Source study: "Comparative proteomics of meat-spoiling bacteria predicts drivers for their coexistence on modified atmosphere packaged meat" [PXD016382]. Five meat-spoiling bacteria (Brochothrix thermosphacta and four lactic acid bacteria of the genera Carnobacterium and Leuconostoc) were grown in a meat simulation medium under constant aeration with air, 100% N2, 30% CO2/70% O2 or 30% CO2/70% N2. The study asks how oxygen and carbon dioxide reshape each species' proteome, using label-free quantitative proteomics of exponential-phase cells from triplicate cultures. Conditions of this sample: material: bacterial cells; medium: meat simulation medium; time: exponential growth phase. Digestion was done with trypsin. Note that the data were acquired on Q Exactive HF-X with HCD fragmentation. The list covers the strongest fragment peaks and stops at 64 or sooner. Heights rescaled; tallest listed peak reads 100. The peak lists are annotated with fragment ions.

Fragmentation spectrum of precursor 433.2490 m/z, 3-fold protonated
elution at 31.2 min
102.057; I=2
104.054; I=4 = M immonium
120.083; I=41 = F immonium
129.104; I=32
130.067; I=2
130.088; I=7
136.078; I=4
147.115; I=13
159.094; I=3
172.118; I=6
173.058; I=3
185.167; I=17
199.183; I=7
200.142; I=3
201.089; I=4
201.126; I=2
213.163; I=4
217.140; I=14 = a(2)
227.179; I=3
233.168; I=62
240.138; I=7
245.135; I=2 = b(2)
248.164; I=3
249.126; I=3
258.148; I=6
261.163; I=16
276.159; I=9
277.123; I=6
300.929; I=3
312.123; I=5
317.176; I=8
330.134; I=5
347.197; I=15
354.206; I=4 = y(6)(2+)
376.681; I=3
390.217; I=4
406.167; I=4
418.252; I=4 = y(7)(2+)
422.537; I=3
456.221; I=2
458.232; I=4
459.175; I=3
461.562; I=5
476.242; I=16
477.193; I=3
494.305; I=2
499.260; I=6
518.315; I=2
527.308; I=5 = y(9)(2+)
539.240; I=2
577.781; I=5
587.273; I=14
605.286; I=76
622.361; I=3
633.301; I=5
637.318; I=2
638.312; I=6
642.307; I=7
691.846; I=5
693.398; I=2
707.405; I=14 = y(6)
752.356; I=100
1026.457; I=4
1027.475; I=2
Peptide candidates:
1) MIFAKPVHAQR [long shot]
Observed mass: 1296.725 Da